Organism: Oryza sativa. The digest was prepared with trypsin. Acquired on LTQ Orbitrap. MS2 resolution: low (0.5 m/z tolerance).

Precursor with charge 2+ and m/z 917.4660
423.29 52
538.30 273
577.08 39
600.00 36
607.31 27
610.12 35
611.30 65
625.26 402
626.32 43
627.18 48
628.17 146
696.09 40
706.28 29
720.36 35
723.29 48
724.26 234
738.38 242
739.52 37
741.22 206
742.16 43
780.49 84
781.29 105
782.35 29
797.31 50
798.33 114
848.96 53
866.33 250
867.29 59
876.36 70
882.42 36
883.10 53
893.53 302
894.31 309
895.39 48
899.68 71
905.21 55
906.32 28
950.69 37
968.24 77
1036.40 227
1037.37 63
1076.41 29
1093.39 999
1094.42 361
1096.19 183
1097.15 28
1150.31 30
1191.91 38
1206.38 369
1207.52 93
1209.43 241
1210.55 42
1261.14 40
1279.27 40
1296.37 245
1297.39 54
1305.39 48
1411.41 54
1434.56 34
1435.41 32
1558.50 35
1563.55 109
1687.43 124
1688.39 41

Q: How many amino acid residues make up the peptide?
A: Number of residues: 17.

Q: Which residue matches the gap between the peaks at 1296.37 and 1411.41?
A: The interval measures 115.04 and matches aspartate (D), residue mass 115.03.

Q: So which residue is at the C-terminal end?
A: Lysine [K].

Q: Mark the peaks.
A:
423.29: y3 +FEK
625.26: y5 +SD
738.38: y6 +L
866.33: y7 +Q
1036.40: y9 +LG
1093.39: y10 +G
1206.38: y11 +L
1434.56: y13 +EV
1563.55: y14 +E
628.17: b6
741.22: b7 +L
798.33: b8 +G
968.24: b10 +LG
1096.19: b11 +Q
1209.43: b12 +L
1296.37: b13 +S
1411.41: b14 +D
1558.50: b15 +F
1687.43: b16 +E
905.21: y8-H2O
1076.41: y10-NH3
610.12: b6-H2O
611.30: b6-NH3
723.29: b7-H2O
724.26: b7-NH3
781.29: b8-NH3
894.31: b9-NH3
600.00: a6
538.30: y4 or y10-H2O++
626.32: y5 iso1
739.52: y6 iso1
742.16: b7 iso1
867.29: y7 iso1
895.39: b9-NH3 iso1
1037.37: y9 iso1
1094.42: y10 iso1
1097.15: b11 iso1
1207.52: y11 iso1
1210.55: b12 iso1
1297.39: b13 iso1
1435.41: y13 iso1
1688.39: b16 iso1

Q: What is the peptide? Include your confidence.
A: NGVEEVLGLGQLSDFEK
Posterior probability: 99%

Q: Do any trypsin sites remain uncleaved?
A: Zero.